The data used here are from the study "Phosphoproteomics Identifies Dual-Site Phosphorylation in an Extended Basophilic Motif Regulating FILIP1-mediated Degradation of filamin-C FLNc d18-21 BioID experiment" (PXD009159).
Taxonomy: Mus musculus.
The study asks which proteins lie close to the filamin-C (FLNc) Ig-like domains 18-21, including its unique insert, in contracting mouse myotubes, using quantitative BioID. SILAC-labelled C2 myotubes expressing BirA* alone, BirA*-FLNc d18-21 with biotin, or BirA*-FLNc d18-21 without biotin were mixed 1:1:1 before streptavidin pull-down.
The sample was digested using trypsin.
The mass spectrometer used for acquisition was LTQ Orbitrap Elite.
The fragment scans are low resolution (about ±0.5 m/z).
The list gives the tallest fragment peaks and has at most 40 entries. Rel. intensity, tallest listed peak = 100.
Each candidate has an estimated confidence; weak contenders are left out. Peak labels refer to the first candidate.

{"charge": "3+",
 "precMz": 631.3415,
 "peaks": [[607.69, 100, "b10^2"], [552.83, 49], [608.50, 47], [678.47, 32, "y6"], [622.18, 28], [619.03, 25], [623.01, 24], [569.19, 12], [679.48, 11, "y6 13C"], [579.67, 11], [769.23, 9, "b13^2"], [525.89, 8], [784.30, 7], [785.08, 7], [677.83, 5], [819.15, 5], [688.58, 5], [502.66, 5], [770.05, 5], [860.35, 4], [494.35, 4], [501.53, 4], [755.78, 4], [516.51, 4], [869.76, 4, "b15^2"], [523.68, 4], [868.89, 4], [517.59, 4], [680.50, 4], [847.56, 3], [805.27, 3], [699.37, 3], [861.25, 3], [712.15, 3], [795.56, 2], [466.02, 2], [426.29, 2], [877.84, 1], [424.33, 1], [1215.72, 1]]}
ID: TK(+8.01)YDR(+10.01)PGR(+10.01)PDPPEVTK(+8.01)
Confidence: 0.50
Runners-up: none close
Measured neutral mass: 1891.003 Da